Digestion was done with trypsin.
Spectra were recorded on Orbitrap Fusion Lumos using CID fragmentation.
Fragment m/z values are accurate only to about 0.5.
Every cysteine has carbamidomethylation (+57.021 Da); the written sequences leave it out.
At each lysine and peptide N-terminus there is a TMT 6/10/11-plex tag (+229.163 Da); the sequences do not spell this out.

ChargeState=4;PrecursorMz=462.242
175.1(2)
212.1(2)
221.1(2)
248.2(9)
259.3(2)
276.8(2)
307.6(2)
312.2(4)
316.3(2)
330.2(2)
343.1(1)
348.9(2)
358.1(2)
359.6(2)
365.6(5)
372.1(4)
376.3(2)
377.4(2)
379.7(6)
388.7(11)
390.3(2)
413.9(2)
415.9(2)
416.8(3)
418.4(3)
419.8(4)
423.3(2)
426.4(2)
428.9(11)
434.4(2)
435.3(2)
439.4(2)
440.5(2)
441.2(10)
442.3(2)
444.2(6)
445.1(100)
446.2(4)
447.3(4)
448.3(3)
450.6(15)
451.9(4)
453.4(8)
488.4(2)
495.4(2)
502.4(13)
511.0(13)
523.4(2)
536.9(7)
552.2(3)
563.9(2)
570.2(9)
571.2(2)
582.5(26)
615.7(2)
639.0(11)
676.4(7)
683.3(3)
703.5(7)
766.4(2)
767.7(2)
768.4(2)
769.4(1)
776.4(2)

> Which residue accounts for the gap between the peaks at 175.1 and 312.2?
The distance between the peaks is 137.1, which fits the residue mass of histidine (H), 137.1.

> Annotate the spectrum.
y1 (175.1) | y2 (312.2) | b5 2+ (428.9) | y3 (441.2) | y3 M+1 (442.3) | b6 2+ (502.4) | y4 (570.2) | y4 M+1 (571.2) | b7 2+ (582.5) | b8 2+ (639.0) | y5 (683.3) | b9 2+ (703.5)

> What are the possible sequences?
IRDLEFCLEEHR
Confidence: 99%

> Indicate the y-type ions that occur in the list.
y1, y2, y3, y4 and y5.